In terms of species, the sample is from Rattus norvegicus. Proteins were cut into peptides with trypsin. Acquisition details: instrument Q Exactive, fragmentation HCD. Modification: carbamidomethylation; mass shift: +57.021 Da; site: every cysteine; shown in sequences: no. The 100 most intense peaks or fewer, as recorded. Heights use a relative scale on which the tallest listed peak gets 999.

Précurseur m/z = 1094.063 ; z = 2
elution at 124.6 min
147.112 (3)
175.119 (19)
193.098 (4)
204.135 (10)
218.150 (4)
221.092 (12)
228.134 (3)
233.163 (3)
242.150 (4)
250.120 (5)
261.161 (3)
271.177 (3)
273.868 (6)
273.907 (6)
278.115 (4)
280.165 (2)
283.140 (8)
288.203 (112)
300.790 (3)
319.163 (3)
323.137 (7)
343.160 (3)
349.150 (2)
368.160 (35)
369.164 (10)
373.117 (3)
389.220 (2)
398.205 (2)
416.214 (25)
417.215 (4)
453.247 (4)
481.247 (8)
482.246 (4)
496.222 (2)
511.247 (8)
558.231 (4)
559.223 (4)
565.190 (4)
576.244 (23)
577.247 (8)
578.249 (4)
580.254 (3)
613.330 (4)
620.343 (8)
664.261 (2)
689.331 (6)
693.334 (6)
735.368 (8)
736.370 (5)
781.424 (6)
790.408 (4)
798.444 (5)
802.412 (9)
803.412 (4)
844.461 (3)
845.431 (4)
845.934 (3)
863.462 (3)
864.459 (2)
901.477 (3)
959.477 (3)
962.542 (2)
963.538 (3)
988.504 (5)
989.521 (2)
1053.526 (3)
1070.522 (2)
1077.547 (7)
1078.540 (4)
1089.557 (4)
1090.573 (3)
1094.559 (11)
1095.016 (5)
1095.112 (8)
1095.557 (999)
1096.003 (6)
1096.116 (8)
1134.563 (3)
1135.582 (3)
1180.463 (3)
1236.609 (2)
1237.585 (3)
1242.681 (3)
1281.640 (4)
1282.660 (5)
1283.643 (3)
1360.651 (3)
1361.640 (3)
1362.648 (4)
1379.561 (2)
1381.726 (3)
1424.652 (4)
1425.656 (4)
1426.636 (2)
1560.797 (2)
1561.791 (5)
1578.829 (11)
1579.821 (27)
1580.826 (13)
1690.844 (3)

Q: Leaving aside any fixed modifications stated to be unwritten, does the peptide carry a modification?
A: None.

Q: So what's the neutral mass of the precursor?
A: Neutral mass = 2 × (m/z − 1.00728) = 2186.111 Da.

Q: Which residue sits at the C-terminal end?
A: Lysine, i.e. K.

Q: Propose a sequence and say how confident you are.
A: GYFIQPTVFGDVKDGMTIAK
Reliability: near certain

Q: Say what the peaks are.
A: y1 147.112; a2 193.098; y2 218.150; b2 221.092; b3 368.160; b3 M+1 369.164; int FIQ 389.220; int MTIA 417.215; a4 453.247; b4 481.247; y6 620.343; b6-NH3 689.331; y7 735.368; y7 M+1 736.370; y16-NH3++ 845.431; y16-NH3++ M+1 845.934; y8 863.462; y8 M+1 864.459; y17-H2O++ 901.477; y9 962.542; b9 1053.526; y10 1077.547; y11 1134.563; y12 1281.640; y15-H2O 1560.797; y15-NH3 1561.791; y15 1578.829